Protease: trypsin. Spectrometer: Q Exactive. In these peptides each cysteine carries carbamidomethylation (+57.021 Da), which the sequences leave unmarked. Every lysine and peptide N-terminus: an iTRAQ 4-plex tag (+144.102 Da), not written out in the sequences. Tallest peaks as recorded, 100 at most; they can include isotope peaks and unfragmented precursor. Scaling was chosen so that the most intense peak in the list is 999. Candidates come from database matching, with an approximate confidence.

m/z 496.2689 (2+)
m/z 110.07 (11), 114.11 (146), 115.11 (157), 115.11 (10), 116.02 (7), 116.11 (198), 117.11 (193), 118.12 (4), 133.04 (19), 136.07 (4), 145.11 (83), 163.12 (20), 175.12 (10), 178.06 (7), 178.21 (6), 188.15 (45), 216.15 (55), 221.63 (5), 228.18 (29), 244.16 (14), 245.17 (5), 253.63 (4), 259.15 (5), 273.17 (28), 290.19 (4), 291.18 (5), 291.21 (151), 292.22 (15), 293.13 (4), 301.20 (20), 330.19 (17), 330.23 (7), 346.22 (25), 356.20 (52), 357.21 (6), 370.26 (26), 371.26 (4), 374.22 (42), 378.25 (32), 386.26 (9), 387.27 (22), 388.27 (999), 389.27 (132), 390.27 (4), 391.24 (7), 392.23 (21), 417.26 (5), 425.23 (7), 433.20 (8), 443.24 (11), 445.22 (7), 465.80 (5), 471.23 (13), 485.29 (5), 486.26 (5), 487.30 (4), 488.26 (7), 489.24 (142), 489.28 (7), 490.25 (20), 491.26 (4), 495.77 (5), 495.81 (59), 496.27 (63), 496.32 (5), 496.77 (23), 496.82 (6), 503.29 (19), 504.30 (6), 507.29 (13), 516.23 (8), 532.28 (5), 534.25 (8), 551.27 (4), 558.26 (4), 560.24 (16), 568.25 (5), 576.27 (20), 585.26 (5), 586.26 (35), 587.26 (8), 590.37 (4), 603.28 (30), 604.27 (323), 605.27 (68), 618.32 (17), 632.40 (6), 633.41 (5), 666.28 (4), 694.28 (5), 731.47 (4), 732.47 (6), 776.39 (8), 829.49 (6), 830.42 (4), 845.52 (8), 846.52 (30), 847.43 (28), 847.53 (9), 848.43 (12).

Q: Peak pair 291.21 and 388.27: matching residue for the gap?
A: The residue mass of proline (P) is 97.05, which matches the gap of 97.06.

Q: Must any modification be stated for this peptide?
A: Yes (deamidation on N4).

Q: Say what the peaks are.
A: 291.21 -> y1 +K, 388.27 -> y2 +P, 503.29 -> y3 +D, 618.32 -> y4 +N(deam), 776.39 -> y6 +GT, 216.15 -> b1 +A, 273.17 -> b2 +G, 374.22 -> b3 +T, 489.24 -> b4 +N(deam), 604.27 -> b5 +D, 370.26 -> y2-H2O, 485.29 -> y3-H2O, 356.20 -> b3-H2O, 471.23 -> b4-H2O, 586.26 -> b5-H2O, 188.15 -> a1, 245.17 -> a2, 346.22 -> a3, 576.27 -> a5, 496.27 -> parent²⁺, 145.11 -> whole tag, 114.11 -> reporter, 115.11 -> reporter, 115.11 -> reporter, 116.11 -> reporter, 117.11 -> reporter, 118.12 -> reporter M+1, 292.22 -> y1 M+1, 357.21 -> b3-H2O M+1, 371.26 -> y2-H2O M+1, 389.27 -> y2 M+1, 390.27 -> y2 M+2, 490.25 -> b4 M+1, 496.77 -> parent²⁺ M+1, 504.30 -> y3 M+1, 587.26 -> b5-H2O M+1, 605.27 -> b5 M+1

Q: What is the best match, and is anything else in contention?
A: AGTN(deam)DPK
How sure: 99%

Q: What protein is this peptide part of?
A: A-kinase anchor protein 4 (Akap4, Q60662), residues 452 to 458.

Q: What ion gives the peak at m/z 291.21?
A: m/z 291.21 corresponds to y1, i.e. the last residue (K), charge 1+.

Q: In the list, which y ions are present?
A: y1, y2, y3, y4 and y6.